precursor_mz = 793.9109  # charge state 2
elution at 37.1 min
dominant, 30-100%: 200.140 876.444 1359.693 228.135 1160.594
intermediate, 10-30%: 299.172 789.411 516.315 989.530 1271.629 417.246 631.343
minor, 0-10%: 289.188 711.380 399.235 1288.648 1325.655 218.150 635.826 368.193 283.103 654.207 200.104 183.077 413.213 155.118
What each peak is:
- y2, 218.150
- y3, 289.188
- y4, 417.246
- y5, 516.315
- y6, 631.343
- y8, 789.411
- y9, 876.444
- y10, 989.530
- y12, 1160.594
- y13, 1288.648
- y14, 1359.693
- b2, 228.135
- b3, 299.172
- b7, 711.380
- y4-18, 399.235
- y13-17, 1271.629
- y13-18(2+), 635.826
- a2, 200.140
- int. AQ, 200.104
- int. QGNL, 413.213
Candidates:
  (cam)-AVAQGNLSSADVQAAK, 65%
  something unlisted, 35%

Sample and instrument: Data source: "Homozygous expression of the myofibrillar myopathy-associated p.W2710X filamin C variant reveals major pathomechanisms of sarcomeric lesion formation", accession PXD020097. Sample: Mus musculus. Cleavage enzyme: trypsin. MS used: Q Exactive.